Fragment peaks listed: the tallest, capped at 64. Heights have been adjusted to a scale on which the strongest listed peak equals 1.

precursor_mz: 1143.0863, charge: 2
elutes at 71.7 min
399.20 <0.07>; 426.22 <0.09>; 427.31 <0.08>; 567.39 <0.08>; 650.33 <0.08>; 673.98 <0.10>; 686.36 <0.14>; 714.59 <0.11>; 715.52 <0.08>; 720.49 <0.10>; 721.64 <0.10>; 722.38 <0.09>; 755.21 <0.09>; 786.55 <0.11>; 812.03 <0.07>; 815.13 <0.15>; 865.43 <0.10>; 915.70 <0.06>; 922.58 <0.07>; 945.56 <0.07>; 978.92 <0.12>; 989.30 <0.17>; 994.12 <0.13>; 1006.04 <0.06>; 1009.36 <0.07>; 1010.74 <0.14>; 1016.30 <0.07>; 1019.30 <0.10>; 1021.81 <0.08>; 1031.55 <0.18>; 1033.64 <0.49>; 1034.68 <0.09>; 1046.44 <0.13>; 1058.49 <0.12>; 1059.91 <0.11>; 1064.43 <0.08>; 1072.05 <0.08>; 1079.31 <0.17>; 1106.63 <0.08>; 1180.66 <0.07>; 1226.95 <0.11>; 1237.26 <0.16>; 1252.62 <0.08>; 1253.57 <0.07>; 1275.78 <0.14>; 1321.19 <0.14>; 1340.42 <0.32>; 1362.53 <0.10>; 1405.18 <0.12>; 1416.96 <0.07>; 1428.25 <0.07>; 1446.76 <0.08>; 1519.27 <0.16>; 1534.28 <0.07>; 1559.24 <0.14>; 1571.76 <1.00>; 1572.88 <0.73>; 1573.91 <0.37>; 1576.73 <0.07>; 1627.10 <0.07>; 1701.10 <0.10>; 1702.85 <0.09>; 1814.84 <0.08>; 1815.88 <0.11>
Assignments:
567.39: b6-H2O
686.36: a7
714.59: b7
720.49: y6
786.55: y14++
1010.74: b10
1021.81: y18++
1033.64: y9
1034.68: y9 isotope
1252.62: b12
1253.57: b12 isotope
1275.78: y11
1571.76: y14
1572.88: y14 isotope
1701.10: y15
Top candidate: EGGVELEPAQELPTDAFTLLR
Estimated confidence: 90%
Calculated mass: 2284.1587 Da
Share of listed intensity explained: 39%
Bonds covered: 6 of 20
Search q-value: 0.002
Residues the ladder does not order: E1-G3, V4-L6, P8-Q10, E11-L12, P13-D15, A16-R21

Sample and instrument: The sample derives from Trypanosoma cruzi Dm28c. Peptides were produced with trypsin as the protease. The instrument was LTQ Orbitrap XL ETD. Fragments were measured at unit resolution, so match them within 0.5 m/z.